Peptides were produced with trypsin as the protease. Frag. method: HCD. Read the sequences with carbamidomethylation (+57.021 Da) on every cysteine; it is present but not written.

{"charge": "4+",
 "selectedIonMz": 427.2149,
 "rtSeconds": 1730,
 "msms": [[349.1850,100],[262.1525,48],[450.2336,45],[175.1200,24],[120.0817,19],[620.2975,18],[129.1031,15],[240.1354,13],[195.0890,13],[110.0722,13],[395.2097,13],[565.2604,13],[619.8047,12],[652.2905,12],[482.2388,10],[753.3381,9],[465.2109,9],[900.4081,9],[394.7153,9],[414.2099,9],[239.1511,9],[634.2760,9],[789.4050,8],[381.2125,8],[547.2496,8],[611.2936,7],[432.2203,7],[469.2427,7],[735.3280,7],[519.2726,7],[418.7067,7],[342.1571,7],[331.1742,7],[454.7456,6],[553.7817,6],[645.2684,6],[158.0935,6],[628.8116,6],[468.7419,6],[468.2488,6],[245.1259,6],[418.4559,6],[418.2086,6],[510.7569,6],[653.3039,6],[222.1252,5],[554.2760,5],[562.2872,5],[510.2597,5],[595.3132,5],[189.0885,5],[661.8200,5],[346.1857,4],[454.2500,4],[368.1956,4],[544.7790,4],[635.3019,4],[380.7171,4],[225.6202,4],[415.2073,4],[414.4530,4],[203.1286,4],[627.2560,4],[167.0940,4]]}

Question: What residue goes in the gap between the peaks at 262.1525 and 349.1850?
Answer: Observed 87.0325, residue mass 87.0320, matched to serine (S).

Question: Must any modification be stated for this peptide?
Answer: No.

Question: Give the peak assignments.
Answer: 110.0722 [imm(H)]; 120.0817 [imm(F)]; 158.0935 [y1-NH3]; 167.0940 [internal GH-CO]; 175.1200 [y1]; 189.0885 [internal TS]; 195.0890 [internal GH]; 225.6202 [y4(2+)]; 239.1511 [b2-H2O]; 240.1354 [b2-NH3]; 245.1259 [y2-NH3]; 262.1525 [y2]; 331.1742 [y3-H2O]; 342.1571 [internal GHF]; 349.1850 [y3]; 368.1956 [b3-NH3]; 394.7153 [b7-H2O(2+)]; 395.2097 [b7-NH3(2+)]; 432.2203 [y4-H2O]; 450.2336 [y4]; 468.2488 [b8-H2O(2+)]; 468.7419 [b8-NH3(2+)]; 469.2427 [b8-NH3(2+) 13C]; 482.2388 [b13(3+)]; 547.2496 [y5-H2O]; 562.2872 [b10-H2O(2+)]; 565.2604 [y5]; 619.8047 [b11-H2O(2+)]; 620.2975 [b11-NH3(2+)]; 628.8116 [b11(2+)]; 652.2905 [y6]; 735.3280 [y7-H2O]; 753.3381 [y7]; 789.4050 [b7-NH3]; 900.4081 [y8]

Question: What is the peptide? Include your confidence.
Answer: QKQNLGHFTSDTSSR
Match confidence: 99%
Next best: none found

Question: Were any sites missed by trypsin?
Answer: 1 missed, following K2.